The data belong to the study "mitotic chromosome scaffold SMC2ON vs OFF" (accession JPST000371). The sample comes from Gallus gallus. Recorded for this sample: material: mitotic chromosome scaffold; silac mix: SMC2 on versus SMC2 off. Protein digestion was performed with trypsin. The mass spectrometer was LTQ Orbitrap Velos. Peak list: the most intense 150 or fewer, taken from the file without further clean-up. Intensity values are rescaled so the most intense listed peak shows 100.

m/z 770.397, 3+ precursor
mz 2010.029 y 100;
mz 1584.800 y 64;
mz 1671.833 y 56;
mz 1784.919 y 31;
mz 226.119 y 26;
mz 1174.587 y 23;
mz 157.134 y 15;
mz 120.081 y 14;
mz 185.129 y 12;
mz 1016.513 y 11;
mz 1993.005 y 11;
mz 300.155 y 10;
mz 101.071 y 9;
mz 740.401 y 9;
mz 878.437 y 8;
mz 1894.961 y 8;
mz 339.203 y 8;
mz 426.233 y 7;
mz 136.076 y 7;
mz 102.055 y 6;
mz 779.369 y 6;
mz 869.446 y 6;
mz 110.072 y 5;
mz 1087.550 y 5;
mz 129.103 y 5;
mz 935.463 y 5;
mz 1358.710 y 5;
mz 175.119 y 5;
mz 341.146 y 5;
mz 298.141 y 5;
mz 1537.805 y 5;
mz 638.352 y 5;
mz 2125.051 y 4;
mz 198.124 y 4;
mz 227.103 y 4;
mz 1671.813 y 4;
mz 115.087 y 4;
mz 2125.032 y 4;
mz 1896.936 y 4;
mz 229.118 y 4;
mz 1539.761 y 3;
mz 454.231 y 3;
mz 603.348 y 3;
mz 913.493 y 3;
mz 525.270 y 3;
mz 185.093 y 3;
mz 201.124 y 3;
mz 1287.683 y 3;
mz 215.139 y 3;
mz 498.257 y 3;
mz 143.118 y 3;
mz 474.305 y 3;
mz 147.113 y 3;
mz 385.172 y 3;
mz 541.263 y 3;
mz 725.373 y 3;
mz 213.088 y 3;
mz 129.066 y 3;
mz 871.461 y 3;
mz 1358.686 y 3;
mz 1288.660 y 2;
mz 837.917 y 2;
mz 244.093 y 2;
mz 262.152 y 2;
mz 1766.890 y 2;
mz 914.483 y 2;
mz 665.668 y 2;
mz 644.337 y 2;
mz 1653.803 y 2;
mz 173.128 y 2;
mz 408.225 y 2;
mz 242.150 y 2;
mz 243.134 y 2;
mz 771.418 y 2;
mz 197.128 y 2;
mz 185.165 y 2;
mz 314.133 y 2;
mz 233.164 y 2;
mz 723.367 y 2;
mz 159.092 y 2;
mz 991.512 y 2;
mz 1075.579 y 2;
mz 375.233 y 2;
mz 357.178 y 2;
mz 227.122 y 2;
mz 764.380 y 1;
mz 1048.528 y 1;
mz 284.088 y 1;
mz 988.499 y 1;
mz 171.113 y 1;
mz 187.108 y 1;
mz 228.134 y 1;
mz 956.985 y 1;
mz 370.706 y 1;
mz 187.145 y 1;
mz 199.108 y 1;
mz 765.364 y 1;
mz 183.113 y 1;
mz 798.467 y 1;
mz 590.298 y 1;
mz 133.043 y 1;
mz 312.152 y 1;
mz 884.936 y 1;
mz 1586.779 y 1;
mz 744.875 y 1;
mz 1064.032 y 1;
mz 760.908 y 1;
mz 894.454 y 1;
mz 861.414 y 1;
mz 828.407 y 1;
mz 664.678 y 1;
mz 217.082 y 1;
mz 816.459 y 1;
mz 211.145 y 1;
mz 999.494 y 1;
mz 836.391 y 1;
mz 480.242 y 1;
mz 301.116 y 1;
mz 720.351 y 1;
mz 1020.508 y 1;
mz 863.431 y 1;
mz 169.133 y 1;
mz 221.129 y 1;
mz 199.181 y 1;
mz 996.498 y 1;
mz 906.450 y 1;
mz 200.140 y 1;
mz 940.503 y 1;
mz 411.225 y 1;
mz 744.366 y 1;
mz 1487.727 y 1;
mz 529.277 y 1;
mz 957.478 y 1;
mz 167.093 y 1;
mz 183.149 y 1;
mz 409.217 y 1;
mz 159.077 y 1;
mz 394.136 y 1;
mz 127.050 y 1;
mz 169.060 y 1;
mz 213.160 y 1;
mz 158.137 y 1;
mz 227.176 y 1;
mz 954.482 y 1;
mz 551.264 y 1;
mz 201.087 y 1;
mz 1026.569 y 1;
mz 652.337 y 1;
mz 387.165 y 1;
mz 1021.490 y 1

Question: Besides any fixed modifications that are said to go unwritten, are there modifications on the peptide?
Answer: No, nothing to report.

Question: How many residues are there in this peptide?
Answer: It contains 21 residues.

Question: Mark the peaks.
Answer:
mz,ion
175.119,y1 +R
262.152,y2 +S
375.233,y3 +L
474.305,y4 +V
603.348,y5 +E
740.401,y6 +H
370.706,y6^2+
869.446,y7 +E
1016.513,y8 +F
1087.550,y9 +A
1174.587,y10 +S
1287.683,y11 +L
644.337,y11^2+
1358.710,y12 +A
1487.727,y13 +E
744.366,y13^2+
1584.800,y14 +P
1671.833,y15 +S
1784.919,y16 +L
956.985,y17^2+ +Q
2010.029,y18 +P
2125.051,y19 +D
185.129,b2 +AL
300.155,b3 +D
525.270,b5 +PQ
638.352,b6 +L
725.373,b7 +S
723.367,y6-NH3
999.494,y8-NH3
1653.803,y15-H2O
1766.890,y16-H2O
1894.961,y17-H2O
1993.005,y18-NH3
996.498,y18-H2O^2+
157.134,a2
159.077,SA internal
173.128,LS-CO internal
183.113,LS-H2O internal
185.093,SP internal
185.165,VL-CO internal
198.124,PQ-CO internal
199.108,PE-CO internal
201.087,EA internal
201.124,LS internal
213.088,DP internal
213.160,VL internal
226.119,PQ internal
227.103,PE internal
229.118,LD internal
242.150,QL internal
298.141,PEA internal
314.133,SPE internal
339.203,PQL internal
341.146,DPQ internal
385.172,SPEA internal
411.225,PEAL internal
426.233,PQLS internal
454.231,LDPQ internal
498.257,PEALS internal
101.071,imm Q
102.055,imm E
110.072,imm H
120.081,imm F
158.137,a2 M+1
227.122,PQ internal M+1
744.875,y13^2+ M+1
957.478,y17^2+ M+1

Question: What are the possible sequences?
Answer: ALDPQLSPEALSAFEHEVLSR
Conf.: 99%

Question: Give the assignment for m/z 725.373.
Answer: Assignment for m/z 725.373: b7, i.e. the first 7 residues (ALDPQLS), charge 1+.

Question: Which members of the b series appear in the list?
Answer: b2, b3, b5, b6 and b7.

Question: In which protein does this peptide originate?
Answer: DNA polymerase alpha subunit B (POLA2, A0A8V0XAW7), residues 66 to 86; number of other genes with the same peptide: 1.

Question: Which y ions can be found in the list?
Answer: y1, y2, y3, y4, y5, y6, y7, y8, y9, y10, y11, y12, y13, y14, y15, y16, y17, y18 and y19.